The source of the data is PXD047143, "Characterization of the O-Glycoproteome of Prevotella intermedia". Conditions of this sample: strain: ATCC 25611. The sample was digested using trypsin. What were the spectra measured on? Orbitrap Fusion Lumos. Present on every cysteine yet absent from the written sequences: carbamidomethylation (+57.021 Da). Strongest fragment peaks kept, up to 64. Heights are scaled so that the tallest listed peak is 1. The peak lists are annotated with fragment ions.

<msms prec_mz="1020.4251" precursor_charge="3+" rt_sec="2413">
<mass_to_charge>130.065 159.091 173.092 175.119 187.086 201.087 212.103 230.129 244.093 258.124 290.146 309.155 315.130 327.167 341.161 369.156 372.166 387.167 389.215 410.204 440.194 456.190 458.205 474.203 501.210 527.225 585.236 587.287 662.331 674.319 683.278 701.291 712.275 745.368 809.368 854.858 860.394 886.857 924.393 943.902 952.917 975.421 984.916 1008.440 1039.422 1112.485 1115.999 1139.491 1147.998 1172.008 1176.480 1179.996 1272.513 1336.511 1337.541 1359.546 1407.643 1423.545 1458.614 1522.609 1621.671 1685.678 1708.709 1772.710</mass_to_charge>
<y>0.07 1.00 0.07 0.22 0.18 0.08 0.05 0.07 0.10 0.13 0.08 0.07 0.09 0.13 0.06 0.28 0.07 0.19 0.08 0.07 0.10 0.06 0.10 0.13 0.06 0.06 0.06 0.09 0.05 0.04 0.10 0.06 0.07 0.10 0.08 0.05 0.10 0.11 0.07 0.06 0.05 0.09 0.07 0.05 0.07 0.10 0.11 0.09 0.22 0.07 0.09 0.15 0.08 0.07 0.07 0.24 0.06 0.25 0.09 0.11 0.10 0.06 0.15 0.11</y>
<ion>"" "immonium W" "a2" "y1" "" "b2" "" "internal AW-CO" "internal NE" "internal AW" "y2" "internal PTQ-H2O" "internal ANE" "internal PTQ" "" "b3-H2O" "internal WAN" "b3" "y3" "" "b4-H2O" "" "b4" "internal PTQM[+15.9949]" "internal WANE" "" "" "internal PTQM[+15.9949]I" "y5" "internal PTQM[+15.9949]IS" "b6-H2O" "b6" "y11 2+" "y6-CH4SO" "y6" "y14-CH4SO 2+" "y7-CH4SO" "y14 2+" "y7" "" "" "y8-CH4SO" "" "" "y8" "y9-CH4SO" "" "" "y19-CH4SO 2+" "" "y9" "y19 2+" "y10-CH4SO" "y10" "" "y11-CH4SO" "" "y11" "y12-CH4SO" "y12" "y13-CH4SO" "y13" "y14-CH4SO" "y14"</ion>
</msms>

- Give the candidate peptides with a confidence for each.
  EAWANEPTQM[+15.9949]ISYVSCHDDM[+15.9949]CLVDR
Reliability: 99%

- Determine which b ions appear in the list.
  b2, b3, b4 and b6.

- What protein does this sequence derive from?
  Type I pullulanase (pulA, A0A2G9IGI2), residues 432 to 456; the same sequence is also encoded elsewhere (other genes: 2).